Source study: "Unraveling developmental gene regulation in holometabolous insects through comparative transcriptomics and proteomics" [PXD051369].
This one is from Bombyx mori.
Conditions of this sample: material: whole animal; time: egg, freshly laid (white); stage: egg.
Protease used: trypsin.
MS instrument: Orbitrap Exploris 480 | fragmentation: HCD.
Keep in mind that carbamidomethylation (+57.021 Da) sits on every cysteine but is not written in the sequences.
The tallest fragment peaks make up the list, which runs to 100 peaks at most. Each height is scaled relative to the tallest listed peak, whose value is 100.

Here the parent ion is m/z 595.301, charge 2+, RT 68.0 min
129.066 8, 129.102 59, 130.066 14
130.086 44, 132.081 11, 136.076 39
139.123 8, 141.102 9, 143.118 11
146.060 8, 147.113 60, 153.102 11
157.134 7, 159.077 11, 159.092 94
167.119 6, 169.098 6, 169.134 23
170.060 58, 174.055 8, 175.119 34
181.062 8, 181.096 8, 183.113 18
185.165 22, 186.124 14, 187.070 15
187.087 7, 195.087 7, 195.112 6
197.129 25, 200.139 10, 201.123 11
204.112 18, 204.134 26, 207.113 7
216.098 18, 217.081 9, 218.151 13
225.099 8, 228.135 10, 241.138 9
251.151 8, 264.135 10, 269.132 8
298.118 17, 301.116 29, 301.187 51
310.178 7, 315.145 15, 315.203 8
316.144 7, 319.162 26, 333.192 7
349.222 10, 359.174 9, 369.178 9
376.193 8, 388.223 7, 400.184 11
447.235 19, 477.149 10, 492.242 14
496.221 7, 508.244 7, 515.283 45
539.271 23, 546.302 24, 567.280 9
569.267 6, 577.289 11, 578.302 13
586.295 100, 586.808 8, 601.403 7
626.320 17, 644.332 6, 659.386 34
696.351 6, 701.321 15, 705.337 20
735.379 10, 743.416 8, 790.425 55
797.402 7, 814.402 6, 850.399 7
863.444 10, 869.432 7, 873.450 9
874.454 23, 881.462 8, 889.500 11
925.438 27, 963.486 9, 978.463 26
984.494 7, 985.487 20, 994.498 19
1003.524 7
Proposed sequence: DANVMLVASGGR
Confidence: high
Other possibilities: none
Modified residues: none; Bond coverage: 8 of 11; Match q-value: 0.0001; Protein: TOG domain-containing protein (A0A8R2C6M2); Organism: Bombyx mori; Measured neutral mass: 1188.587 Da; Order not fixed by the main ion series: D1-A2, S9-G11
Ions assigned: y1 175.119; y4 376.193; y5 447.235; y6 546.302; y7 659.386; y8 790.425; y9 889.500; y10 1003.524; b2 187.070; b3 301.116; b4 400.184; b8 814.402; y4-NH3 359.174; b8-NH3 797.402; a2 159.077; prec-H2O²⁺ 586.295; internal ASG 216.098
Probably co-isolated: WQMVQPVGDK [z=2] - y1 147.113; b2 315.145; y3 319.162; y5 515.283; b7 869.432; y8 873.450